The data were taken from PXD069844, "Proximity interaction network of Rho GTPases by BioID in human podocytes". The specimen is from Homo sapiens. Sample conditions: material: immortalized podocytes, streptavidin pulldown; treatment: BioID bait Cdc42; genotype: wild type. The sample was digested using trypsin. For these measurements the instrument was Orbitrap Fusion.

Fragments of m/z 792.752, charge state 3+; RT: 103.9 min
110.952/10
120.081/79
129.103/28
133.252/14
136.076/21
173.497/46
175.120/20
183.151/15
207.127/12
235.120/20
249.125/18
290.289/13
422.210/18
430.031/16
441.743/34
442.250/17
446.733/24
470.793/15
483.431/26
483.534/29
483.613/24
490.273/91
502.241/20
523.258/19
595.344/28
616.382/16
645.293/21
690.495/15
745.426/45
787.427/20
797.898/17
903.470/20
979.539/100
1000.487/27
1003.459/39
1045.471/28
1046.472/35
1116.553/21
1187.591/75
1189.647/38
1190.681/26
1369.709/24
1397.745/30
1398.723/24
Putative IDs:
1. (+27.99)-TSNASRPNFLAPLPHEVTQLR, probability 10%
2. TS(+27.99)NASRPNFLAPLPHEVTQLR, probability 10%
3. TSNAS(+27.99)RPNFLAPLPHEVTQLR, probability 10%
Observed mass: 2375.234 Da
Assignments (first sequence):
110.952/10 (n/a)
120.081/79 (imm F)
129.103/28 (n/a)
133.252/14 (n/a)
136.076/21 (n/a)
173.497/46 (n/a)
175.120/20 (y1)
183.151/15 (n/a)
207.127/12 (int(PH-28))
235.120/20 (int(PH))
249.125/18 (n/a)
290.289/13 (n/a)
422.210/18 (n/a)
430.031/16 (n/a)
441.743/34 (y7(2+))
442.250/17 (n/a)
446.733/24 (n/a)
470.793/15 (n/a)
483.431/26 (n/a)
483.534/29 (n/a)
483.613/24 (n/a)
490.273/91 (y8(2+))
502.241/20 (b9(2+))
523.258/19 (n/a)
595.344/28 (y10(2+))
616.382/16 (y5)
645.293/21 (b6)
690.495/15 (n/a)
745.426/45 (y6)
787.427/20 (n/a)
797.898/17 (n/a)
903.470/20 (n/a)
979.539/100 (y8)
1000.487/27 (n/a)
1003.459/39 (b9)
1045.471/28 (n/a)
1046.472/35 (n/a)
1116.553/21 (b10)
1187.591/75 (b11)
1189.647/38 (n/a)
1190.681/26 (n/a)
1369.709/24 (n/a)
1397.745/30 (b13)
1398.723/24 (n/a)